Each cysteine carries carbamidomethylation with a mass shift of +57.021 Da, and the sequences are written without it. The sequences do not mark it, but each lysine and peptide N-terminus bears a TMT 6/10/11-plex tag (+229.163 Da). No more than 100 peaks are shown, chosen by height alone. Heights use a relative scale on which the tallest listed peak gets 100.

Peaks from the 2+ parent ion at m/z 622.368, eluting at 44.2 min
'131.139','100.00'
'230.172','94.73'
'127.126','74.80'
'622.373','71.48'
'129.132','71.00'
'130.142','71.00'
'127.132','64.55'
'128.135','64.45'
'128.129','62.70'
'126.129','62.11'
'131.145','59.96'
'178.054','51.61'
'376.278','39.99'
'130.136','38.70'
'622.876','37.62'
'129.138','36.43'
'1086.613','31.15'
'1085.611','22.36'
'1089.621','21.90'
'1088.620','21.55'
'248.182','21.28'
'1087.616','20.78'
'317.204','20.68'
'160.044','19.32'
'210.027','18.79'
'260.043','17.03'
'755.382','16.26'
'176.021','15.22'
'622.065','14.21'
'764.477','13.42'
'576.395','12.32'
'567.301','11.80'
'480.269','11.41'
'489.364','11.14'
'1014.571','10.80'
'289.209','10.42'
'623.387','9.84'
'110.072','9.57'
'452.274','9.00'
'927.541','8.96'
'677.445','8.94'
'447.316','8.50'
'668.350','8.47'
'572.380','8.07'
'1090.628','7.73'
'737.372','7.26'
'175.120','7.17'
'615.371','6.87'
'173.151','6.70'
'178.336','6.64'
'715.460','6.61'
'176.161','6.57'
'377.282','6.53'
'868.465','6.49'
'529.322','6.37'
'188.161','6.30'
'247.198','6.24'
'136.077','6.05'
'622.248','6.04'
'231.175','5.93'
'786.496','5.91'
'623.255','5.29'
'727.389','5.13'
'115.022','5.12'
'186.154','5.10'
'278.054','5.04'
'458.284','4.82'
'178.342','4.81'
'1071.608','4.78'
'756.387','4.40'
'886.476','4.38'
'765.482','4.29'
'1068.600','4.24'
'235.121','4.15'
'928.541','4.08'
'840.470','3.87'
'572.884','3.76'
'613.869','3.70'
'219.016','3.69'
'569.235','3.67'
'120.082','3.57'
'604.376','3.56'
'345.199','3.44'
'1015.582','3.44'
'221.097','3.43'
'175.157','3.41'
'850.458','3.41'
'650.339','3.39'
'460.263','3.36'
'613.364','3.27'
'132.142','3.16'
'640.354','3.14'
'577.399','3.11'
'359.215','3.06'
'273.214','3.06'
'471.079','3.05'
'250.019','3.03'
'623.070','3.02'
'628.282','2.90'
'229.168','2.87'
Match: SYSTSLK (confident, 99%)
Theoretical neutral mass: 1242.7225 Da
Intensity explained: 70%
Bond coverage: 6 of 6
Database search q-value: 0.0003
Observed mass: 1242.721 Da
Fragment ions:
- 126.129: reporter ion
- 127.126: reporter ion
- 127.132: reporter ion
- 128.129: reporter ion
- 128.135: reporter ion
- 129.132: reporter ion
- 129.138: reporter ion
- 130.136: reporter ion
- 130.142: reporter ion
- 131.139: reporter ion
- 131.145: reporter ion
- 132.142: reporter ion+i
- 136.077: imm(Y)
- 230.172: cleaved tag
- 231.175: cleaved tag+i
- 289.209: a1
- 317.204: b1
- 376.278: y1
- 377.282: y1+i
- 452.274: a2
- 480.269: b2
- 489.364: y2
- 567.301: b3
- 576.395: y3
- 577.399: y3+i
- 613.364: p-H2O^2
- 613.869: p-H2O^2+i
- 622.373: p^2
- 622.876: p^2+i
- 640.354: a4
- 650.339: b4-H2O
- 668.350: b4
- 677.445: y4
- 727.389: a5
- 737.372: b5-H2O
- 755.382: b5
- 756.387: b5+i
- 764.477: y5
- 765.482: y5+i
- 840.470: a6
- 850.458: b6-H2O
- 868.465: b6
- 927.541: y6
- 928.541: y6+i

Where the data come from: Species listed for the study: Homo sapiens and Rattus norvegicus. Cleavage enzyme: trypsin. Instrument: Orbitrap Fusion Lumos, HCD.